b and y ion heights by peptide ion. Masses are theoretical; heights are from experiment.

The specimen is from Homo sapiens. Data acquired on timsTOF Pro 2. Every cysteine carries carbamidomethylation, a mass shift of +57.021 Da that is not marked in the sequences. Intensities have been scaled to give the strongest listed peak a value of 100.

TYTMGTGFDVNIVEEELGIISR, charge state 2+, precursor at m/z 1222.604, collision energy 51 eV
BEGIN PEAKS
375.235 / 100 y(3)
545.341 / 57 y(5)
712.297 / 40 b(7)
787.467 / 53 y(7)
974.392 / 39 b(9)
1045.552 / 78 y(9)
1073.461 / 32 b(10)
1144.621 / 52 y(10)
1300.588 / 27 b(12)
END PEAKS

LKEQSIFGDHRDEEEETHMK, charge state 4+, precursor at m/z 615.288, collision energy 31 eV
BEGIN PEAKS
208.110 / 5 y(3)^2
415.212 / 30 y(3)
516.260 / 22 y(4)
586.320 / 26 b(5)
645.302 / 46 y(5)
699.404 / 40 b(6)
720.812 / 100 y(11)^2
774.345 / 30 y(6)
806.836 / 47 y(13)^2
880.371 / 47 y(14)^2
936.913 / 31 y(15)^2
980.429 / 28 y(16)^2
1018.520 / 21 b(9)
1022.466 / 42 b(17)^2
1044.458 / 31 y(17)^2
END PEAKS

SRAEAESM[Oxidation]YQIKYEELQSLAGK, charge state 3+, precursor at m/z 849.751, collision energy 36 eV
BEGIN PEAKS
275.171 / 75 y(3)
444.220 / 63 b(4)
475.287 / 79 y(5)
585.248 / 100 b(10)^2
603.346 / 43 y(6)
633.340 / 71 y(11)^2
641.790 / 84 b(11)^2
644.300 / 60 b(6)
705.838 / 87 b(12)^2
731.332 / 34 b(7)
787.369 / 42 b(13)^2
845.473 / 73 y(8)
851.891 / 45 b(14)^2
878.367 / 27 b(8)
916.412 / 59 b(15)^2
972.954 / 80 b(16)^2
1041.431 / 47 b(9)
1137.579 / 43 y(10)
1169.489 / 41 b(10)
1172.560 / 48 b(20)^2
1201.071 / 64 b(21)^2
1265.674 / 68 y(11)
1282.573 / 12 b(11)
END PEAKS

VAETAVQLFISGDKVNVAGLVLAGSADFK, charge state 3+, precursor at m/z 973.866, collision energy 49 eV
BEGIN PEAKS
401.203 / 69 b(4)
472.240 / 39 b(5)
567.277 / 54 y(5)
624.299 / 6 y(6)
695.336 / 59 y(7)
699.367 / 13 b(7)
730.393 / 43 b(14)^2
808.420 / 36 y(8)
880.981 / 100 y(18)^2
886.483 / 51 b(17)^2
907.488 / 48 y(9)
959.520 / 54 b(9)
1020.572 / 44 y(10)
1054.573 / 57 y(21)^2
1056.589 / 33 b(21)^2
1077.594 / 34 y(11)
1111.115 / 19 y(22)^2
1148.631 / 46 y(12)
1148.649 / 44 b(23)^2
1159.636 / 53 b(11)
1175.144 / 35 y(23)^2
1247.699 / 34 y(13)
1410.761 / 6 y(28)^2
END PEAKS

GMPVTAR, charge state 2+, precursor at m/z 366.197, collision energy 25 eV
BEGIN PEAKS
246.156 / 17 y(2)
347.204 / 23 y(3)
446.272 / 65 y(4)
543.325 / 100 y(5)
557.275 / 2 b(6)
END PEAKS

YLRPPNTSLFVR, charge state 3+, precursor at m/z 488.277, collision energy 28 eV
BEGIN PEAKS
274.187 / 26 y(2)
277.155 / 42 b(2)
421.256 / 51 y(3)
421.730 / 100 b(7)^2
433.256 / 27 b(3)
465.246 / 35 b(8)^2
515.788 / 48 y(9)^2
530.309 / 28 b(4)
534.340 / 20 y(4)
593.838 / 48 y(10)^2
621.372 / 42 y(5)
650.380 / 54 y(11)^2
722.420 / 32 y(6)
741.404 / 21 b(6)
836.462 / 34 y(7)
842.452 / 23 b(7)
929.484 / 25 b(8)
933.515 / 25 y(8)
1030.568 / 38 y(9)
END PEAKS

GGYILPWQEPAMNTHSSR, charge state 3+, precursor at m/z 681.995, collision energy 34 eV
BEGIN PEAKS
278.114 / 100 b(3)
391.198 / 58 b(4)
486.242 / 20 y(4)
500.735 / 80 y(9)^2
504.282 / 54 b(5)
587.290 / 67 y(5)
701.333 / 62 y(6)
722.325 / 60 y(12)^2
770.852 / 67 y(13)^2
827.394 / 17 y(14)^2
903.410 / 57 y(8)
915.472 / 46 b(8)
1000.463 / 54 y(9)
1129.505 / 79 y(10)
1257.564 / 59 y(11)
END PEAKS

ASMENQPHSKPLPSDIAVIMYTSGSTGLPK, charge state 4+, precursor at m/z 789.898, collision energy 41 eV
BEGIN PEAKS
244.166 / 19 y(2)
414.271 / 15 y(4)
424.230 / 31 y(9)^2
505.761 / 31 y(10)^2
515.319 / 21 y(5)
533.202 / 18 b(5)
571.282 / 32 y(11)^2
602.351 / 15 y(6)
604.280 / 14 b(11)^2
627.824 / 25 y(12)^2
659.372 / 61 y(7)
661.261 / 34 b(6)
712.876 / 35 y(14)^2
746.404 / 48 y(8)
752.864 / 12 b(14)^2
758.314 / 2 b(7)
810.378 / 43 b(15)^2
847.452 / 100 y(9)
866.920 / 60 b(16)^2
895.373 / 7 b(8)
902.438 / 41 b(17)^2
918.974 / 23 y(18)^2
951.973 / 22 b(18)^2
982.405 / 2 b(9)
1008.515 / 19 b(19)^2
1010.515 / 46 y(10)
1024.043 / 18 y(20)^2
1074.035 / 14 b(20)^2
1110.500 / 8 b(10)
1141.556 / 30 y(11)
1155.567 / 15 b(21)^2
1200.136 / 2 y(23)^2
1206.090 / 15 b(22)^2
1254.640 / 6 y(12)
1320.636 / 17 b(12)
1321.633 / 4 b(25)^2
1353.708 / 12 y(13)
1400.668 / 16 b(27)^2
END PEAKS